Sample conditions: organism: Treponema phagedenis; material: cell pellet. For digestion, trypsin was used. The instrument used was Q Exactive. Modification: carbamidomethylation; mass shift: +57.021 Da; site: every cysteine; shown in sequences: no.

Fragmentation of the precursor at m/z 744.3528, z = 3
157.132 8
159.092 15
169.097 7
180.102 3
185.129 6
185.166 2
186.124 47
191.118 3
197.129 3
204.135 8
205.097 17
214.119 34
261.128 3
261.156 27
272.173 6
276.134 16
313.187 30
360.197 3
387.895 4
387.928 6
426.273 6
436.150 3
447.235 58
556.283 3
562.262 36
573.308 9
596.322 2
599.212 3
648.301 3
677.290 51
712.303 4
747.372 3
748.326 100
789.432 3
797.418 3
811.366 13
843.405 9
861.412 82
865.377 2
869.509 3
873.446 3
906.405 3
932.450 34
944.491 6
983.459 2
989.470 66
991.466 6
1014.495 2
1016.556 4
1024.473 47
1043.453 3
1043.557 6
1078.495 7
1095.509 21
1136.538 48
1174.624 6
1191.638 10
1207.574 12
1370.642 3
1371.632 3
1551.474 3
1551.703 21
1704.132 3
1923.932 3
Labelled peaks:
y2 +GK	204.135
y3 +G	261.156
y4 +W	447.235
y5 +D	562.262
y6 +D	677.290
y7 +A	748.326
y9 +AL	932.450
y10 +G	989.470
y11 +F	1136.538
y12 +A	1207.574
b2 +NV	214.119
b3 +V	313.187
b4 +L	426.273
b5 +M(ox)	573.308
b7 +SS	747.372
b8 +N	861.412
b9 +Y	1024.473
b10 +A	1095.509
b13 +FGA	1370.642
b5-NH3	556.283
b8-CH4SO	797.418
b8-H2O	843.405
b10-NH3	1078.495
a2	186.124
int AL-CO	157.132
int AL	185.129
int FG	205.097
int LM(ox)	261.128
int AFG	276.134
int VLM(ox)	360.197
int M(ox)SSN	436.150
imm. W	159.092
Candidate: NVVLM(ox)SSNYAFGALADDWGGK - very high
Modifications: oxidation on M5; Molecular formula: C99H147N25O32S; Mass error: +0.0 ppm; Intensity explained: 84%; Bonds covered: 17 of 20; Observed mass: 2230.037 Da; Stretches of unproven order: N1-V2, G20-K21